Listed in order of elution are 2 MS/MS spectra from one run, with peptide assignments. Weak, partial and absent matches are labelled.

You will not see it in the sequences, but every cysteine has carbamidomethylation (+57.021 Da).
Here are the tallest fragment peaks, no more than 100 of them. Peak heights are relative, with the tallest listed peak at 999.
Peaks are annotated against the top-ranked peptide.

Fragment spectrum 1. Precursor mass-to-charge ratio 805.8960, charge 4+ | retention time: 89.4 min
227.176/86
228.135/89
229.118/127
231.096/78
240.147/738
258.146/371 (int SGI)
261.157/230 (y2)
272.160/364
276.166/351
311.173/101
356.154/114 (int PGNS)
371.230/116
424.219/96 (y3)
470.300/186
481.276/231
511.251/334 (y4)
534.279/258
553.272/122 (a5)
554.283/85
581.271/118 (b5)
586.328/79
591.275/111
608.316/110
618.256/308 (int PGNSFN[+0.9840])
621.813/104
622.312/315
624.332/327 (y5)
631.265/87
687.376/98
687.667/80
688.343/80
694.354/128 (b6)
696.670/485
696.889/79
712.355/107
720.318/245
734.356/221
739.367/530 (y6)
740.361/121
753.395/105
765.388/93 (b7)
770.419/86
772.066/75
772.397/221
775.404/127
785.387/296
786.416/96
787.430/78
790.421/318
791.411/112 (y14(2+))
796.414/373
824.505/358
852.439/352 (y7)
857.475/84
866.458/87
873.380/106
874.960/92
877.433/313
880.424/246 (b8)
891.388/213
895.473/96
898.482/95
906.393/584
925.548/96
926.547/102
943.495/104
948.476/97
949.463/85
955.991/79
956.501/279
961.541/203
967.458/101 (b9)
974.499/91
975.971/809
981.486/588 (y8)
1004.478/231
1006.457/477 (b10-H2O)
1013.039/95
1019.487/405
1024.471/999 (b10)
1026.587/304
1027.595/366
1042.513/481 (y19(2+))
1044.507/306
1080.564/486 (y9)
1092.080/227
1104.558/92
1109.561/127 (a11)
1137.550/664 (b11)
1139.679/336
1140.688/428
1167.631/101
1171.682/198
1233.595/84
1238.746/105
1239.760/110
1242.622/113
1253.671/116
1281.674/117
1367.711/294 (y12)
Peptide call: LSHNELADSGIPGNSFN[+0.9840]VSSLVELDLSYNK
How sure: 0.60
Alternative assignments: LSHNELADSGIPGN[+0.9840]SFNVSSLVELDLSYNK (0.40)

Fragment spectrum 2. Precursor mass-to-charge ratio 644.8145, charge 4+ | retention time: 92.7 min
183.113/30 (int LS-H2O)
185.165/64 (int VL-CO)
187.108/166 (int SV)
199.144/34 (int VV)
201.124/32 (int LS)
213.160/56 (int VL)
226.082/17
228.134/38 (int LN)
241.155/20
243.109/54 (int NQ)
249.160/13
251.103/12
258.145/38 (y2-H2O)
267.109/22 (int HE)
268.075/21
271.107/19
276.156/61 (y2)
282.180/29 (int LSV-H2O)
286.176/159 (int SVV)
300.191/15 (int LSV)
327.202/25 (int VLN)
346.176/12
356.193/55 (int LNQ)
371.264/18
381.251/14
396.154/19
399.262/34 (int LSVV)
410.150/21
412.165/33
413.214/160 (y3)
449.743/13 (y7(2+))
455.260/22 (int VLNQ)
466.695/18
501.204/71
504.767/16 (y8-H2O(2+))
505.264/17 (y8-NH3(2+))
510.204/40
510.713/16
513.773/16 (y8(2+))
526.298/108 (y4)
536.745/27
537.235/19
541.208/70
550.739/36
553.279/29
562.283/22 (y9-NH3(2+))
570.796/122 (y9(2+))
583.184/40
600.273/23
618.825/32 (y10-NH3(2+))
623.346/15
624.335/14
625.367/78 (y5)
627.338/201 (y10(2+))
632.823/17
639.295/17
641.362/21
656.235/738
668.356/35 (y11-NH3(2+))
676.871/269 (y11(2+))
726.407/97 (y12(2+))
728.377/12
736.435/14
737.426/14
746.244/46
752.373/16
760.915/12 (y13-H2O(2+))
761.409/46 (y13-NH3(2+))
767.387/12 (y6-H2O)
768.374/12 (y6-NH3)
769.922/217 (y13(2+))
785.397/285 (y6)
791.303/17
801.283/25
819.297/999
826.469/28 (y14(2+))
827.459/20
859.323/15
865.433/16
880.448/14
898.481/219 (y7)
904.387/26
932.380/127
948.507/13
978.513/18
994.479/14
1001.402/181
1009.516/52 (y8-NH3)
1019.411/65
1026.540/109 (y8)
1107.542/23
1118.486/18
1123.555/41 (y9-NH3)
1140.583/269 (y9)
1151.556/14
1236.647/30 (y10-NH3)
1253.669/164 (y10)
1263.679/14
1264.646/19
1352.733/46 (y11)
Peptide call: [+42.0106]-M[+15.9949]PCAEDYLSVVLNQLCVLHEK
How sure: 0.90
Share of listed intensity explained: 54%
Bonds covered: 13 of 20

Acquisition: Organism: Homo sapiens. Conditions of this sample: material: lung tissue; clinical group: lung adenocarcinoma tumor; method: nanoLC-MS/MS, Q Exactive Plus, data-dependent, label-free. Digestion was done with trypsin. The fragments were produced by HCD.